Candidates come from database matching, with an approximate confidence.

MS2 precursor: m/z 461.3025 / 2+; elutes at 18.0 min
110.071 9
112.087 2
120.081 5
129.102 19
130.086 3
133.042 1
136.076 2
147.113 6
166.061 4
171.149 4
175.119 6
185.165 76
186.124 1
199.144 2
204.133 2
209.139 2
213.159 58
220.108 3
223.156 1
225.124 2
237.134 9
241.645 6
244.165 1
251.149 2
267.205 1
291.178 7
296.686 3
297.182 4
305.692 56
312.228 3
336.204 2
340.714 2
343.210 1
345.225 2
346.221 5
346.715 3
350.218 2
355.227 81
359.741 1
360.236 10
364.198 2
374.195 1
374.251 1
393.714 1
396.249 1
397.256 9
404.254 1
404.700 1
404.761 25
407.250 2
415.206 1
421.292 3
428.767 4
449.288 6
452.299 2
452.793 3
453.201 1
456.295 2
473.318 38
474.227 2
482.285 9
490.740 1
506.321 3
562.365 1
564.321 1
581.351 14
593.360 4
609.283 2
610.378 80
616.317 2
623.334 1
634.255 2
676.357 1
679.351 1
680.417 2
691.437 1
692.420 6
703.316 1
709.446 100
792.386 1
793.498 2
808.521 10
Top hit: LVVHIRGK - firm, 99%
Theoretical neutral mass: 920.5920 Da
Matched intensity: 84%
Cleavages seen: 7 of 7
Precursor neutral mass: 920.590 Da
Order not shown by the fragments: none
What each peak is: 147.113 (y1), 204.133 (y2), 360.236 (y3), 473.318 (y4), 610.378 (y5), 305.692 (y5(2+)), 709.446 (y6), 355.227 (y6(2+)), 808.521 (y7), 404.761 (y7(2+)), 213.159 (b2), 312.228 (b3), 449.288 (b4), 562.365 (b5), 359.741 (b6(2+)), 129.102 (y1-18), 130.086 (y1-17), 186.124 (y2-18), 343.210 (y3-17), 456.295 (y4-17), 297.182 (y5-17(2+)), 692.420 (y6-17), 346.715 (y6-17(2+)), 396.249 (y7-17(2+)), 185.165 (a2), 421.292 (a4), 452.299 (p-18(2+)), 452.793 (p-17(2+)), 171.149 (internal-VV-28), 199.144 (internal-VV), 209.139 (internal-VH-28), 223.156 (internal-HI-28), 237.134 (internal-VH), 251.149 (internal-HI), 336.204 (internal-VVH), 350.218 (internal-VHI), 407.250 (internal-HIR), 506.321 (internal-VHIR), 110.071 (imm H), 112.087 (imm R-17)

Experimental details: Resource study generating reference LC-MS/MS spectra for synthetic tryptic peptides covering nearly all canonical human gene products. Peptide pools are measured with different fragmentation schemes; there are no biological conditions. Recorded for this sample: run type: standard. Spectra were acquired by HCD fragmentation. The sample consists of synthetic peptides.